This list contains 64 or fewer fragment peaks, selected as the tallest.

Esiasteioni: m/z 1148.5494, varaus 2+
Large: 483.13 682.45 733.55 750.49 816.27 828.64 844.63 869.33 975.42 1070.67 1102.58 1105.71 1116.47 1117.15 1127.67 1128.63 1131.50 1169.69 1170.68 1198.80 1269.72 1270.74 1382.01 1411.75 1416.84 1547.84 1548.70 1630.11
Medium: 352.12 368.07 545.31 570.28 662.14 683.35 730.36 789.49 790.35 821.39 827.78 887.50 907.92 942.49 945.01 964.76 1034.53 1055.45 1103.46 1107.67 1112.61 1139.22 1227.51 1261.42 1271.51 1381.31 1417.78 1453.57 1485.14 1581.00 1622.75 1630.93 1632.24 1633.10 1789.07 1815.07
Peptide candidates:
- MHVDHLM[+15.9949]FAAGPEGLEVEAAR, 90%
- M[+15.9949]HVDHLMFAAGPEGLEVEAAR, 10%
Mods: oxidation on M7
Molecular formula: C99H154N28O31S2
Calculated monoisotopic mass: 2295.0776 Da
Mass error: +2.9 ppm
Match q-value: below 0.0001
Organism: Cutibacterium granulosum
Marked peaks (best match):
y5+ 545.31
b6+ 733.55
y8+ 844.63
y10+ 1070.67
y11+ 1127.67
y11+ 13C 1128.63
b10+ 1169.69
b10+ 13C 1170.68
y12+ 1198.80
y13+ 1269.72
y13+ 13C 1270.74
y14+ 1416.84
y14+ 13C 1417.78
b15+ 1622.75

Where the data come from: The material is from Cutibacterium granulosum DSM 20700. The peptides result from digestion with trypsin. For these measurements the instrument was Orbitrap Fusion Lumos and fragmentation was done by CID. The fragment scans are low resolution (about ±0.5 m/z).